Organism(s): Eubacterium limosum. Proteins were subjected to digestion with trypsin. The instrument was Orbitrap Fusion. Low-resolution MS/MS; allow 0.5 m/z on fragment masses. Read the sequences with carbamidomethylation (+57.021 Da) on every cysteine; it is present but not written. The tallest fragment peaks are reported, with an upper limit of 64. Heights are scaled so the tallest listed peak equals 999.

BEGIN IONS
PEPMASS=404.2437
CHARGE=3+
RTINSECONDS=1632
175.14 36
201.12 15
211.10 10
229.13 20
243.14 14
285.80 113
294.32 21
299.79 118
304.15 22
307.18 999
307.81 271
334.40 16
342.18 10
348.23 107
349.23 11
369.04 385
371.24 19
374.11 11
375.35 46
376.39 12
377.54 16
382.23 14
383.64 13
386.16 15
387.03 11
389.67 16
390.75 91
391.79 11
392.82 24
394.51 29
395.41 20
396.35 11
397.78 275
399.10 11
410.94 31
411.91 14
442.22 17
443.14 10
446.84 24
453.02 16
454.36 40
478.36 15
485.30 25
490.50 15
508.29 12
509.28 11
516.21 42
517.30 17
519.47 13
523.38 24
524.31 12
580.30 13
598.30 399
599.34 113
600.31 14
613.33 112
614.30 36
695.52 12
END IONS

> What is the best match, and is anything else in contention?
AKDLGLPIVER (99%)

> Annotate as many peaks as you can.
y1	175.14
b6(2+)	299.79
y2	304.15
y5(2+)	307.18
b7(2+)	348.23
b9(2+)	454.36
b5	485.30
y4	516.21
y4+i	517.30
b6	598.30
b6+i	599.34
y5	613.33
y5+i	614.30

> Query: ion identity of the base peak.
You are looking at y5(2+) at m/z 307.18, which corresponds to the last 5 residues (PIVER), charge 2+.

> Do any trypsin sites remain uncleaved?
1, namely after K2.

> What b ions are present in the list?
b5, b6, b7 and b9.

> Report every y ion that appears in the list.
y1, y2, y4 and y5.